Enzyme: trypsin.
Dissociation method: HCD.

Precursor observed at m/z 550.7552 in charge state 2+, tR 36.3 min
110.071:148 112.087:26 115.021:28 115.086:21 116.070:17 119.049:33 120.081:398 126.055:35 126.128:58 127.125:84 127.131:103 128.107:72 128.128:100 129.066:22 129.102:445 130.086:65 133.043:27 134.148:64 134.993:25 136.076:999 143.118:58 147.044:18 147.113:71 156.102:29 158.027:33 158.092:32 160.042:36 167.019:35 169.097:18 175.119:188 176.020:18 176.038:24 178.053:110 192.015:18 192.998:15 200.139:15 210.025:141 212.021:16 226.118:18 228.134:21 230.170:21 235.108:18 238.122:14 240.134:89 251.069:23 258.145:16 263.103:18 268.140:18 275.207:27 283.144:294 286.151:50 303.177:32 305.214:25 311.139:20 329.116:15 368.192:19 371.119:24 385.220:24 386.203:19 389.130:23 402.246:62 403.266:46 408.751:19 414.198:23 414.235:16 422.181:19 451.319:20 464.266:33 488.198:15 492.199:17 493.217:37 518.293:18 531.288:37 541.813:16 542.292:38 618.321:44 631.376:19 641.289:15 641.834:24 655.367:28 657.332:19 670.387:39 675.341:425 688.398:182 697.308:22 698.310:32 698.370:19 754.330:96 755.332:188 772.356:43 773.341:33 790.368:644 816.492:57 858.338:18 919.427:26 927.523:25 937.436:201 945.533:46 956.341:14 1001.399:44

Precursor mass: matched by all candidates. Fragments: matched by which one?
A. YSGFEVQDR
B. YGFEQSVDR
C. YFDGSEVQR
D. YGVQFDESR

Select C (YFDGSEVQR). Totals of matched b and y ions: 2 for A, 2 for B, 9 for C and 2 for D.

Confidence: 99%
Fragment assignments: 175.119 y1, 303.177 y2, 402.246 y3, 531.288 y4, 618.321 y5, 675.341 y6, 790.368 y7, 937.436 y8, 311.139 b2, 158.092 y1-NH3, 286.151 y2-NH3, 385.220 y3-NH3, 657.332 y6-H2O, 772.356 y7-H2O, 773.341 y7-NH3, 919.427 y8-H2O, 283.144 a2, 200.139 int VQ-CO, 228.134 int VQ, 235.108 int FD-CO, 263.103 int FD, 389.130 int DGSE, 112.087 Imm-R-NH3, 120.081 Imm-F, 136.076 Imm-Y